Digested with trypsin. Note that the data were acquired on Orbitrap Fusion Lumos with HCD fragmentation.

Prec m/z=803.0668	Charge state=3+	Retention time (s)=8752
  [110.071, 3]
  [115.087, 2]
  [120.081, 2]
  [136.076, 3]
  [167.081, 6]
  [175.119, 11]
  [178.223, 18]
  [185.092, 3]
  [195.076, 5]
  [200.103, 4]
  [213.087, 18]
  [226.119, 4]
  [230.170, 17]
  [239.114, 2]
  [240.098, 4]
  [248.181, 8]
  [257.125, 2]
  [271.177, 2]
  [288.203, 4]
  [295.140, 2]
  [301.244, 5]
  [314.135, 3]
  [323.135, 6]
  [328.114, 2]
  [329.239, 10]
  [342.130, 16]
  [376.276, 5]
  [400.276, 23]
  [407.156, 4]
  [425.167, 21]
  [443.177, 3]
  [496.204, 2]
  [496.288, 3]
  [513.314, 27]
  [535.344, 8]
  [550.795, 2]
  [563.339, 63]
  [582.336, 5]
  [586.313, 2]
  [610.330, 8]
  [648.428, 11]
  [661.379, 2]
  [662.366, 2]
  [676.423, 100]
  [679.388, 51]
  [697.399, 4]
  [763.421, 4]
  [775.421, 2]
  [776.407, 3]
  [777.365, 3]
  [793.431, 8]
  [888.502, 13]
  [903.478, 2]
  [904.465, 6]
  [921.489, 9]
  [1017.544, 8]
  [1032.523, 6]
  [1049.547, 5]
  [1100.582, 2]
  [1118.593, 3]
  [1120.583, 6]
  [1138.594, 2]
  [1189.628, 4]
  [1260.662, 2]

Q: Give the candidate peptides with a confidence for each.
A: [TMT6plex]-VAYIPDETAAQQNPS[Phospho]PQLR - near certain, 99%

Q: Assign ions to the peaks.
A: 136.076 Imm-Y, 175.119 y1, 185.092 int. PD-CO, 200.103 int. AQ, 213.087 int. PD, 226.119 int. PQ, 230.170 intact tag, 257.125 int. QQ, 271.177 y2-NH3, 288.203 y2, 301.244 a1, 329.239 b1, 342.130 int. PDE, 400.276 b2, 443.177 int. PDET, 496.288 y4-NH3, 513.314 y4, 535.344 a3, 563.339 b3, 582.336 y5-H3PO4, 648.428 a4, 676.423 b4, 679.388 y6-H3PO4, 777.365 y6, 793.431 y7-H3PO4, 888.502 b6, 921.489 y8-H3PO4, 1017.544 b7, 1049.547 y9-H3PO4, 1100.582 b8-H2O, 1118.593 b8, 1120.583 y10-H3PO4, 1189.628 b9, 1260.662 b10

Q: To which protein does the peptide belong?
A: Insulin-like growth factor 2 mRNA-binding protein 3 (Igf2bp3, Q9CPN8), residues 151 to 169.

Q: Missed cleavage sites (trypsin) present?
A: The peptide contains none.